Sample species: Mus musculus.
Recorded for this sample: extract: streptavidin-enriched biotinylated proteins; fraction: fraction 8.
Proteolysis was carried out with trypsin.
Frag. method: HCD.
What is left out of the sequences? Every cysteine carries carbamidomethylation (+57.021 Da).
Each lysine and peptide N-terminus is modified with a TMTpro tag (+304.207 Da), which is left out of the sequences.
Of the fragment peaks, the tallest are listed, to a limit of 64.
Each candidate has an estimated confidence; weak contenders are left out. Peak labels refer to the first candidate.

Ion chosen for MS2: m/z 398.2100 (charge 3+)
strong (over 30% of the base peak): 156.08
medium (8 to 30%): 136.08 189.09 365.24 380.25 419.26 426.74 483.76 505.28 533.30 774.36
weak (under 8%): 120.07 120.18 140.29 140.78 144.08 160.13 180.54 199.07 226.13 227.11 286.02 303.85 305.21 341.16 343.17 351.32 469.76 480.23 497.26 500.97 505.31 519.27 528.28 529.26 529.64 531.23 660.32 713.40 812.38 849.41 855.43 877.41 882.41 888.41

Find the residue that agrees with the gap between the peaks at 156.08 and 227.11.
The gap comes to 71.03. The residue that fits is alanine (A), residue mass 71.04.

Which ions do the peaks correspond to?
y1 +H = 156.08, y2 +A = 227.11, y3 +N = 341.16, y4 +R = 497.26, y5 +Y = 660.32, y6 +N = 774.36, b1 +N = 419.26, b2 +N = 533.30, b4^2+ +YR = 426.74, b5^2+ +N = 483.76, b6^2+ +A = 519.27, y4-NH3 = 480.23, a2 = 505.31, imm. Y = 136.08, whole tag = 305.21

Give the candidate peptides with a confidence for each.
NNYRNAH (confidence 0.99)

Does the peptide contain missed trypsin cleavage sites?
Missed after R4; count 1.

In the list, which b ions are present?
b1, b2, b4, b5 and b6.

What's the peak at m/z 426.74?
The peak at m/z 426.74 comes from b4^2+, that is, the first 4 residues (NNYR), charge 2+.